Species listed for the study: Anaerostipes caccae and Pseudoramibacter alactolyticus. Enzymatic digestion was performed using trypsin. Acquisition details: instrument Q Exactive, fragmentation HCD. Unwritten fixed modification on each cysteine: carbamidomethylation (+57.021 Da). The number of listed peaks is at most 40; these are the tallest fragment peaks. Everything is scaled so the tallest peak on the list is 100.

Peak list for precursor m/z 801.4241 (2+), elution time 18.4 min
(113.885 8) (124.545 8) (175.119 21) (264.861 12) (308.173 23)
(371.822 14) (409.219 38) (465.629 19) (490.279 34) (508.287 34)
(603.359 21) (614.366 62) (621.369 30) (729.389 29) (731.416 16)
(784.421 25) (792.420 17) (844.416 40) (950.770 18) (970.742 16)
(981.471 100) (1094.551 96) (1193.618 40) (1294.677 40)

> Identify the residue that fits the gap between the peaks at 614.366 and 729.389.
The observed gap, 115.023, agrees with the residue mass of aspartate (D), 115.027.

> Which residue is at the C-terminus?
Arginine, written R.

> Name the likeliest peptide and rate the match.
IGHTVIHDDTPQIR (very high)

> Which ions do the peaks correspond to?
175.119 is y1; 308.173 is b3; 409.219 is b4; 490.279 is b5-H2O; 508.287 is b5; 603.359 is b6-H2O; 614.366 is y5; 621.369 is b6; 729.389 is y6; 792.420 is p-H2O++; 844.416 is y7; 981.471 is y8; 1094.551 is y9; 1193.618 is y10; 1294.677 is y11

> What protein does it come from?
Large ribosomal subunit protein uL30 (rpmD, E6MHK8, Pseudoramibacter alactolyticus), residues 32 to 45.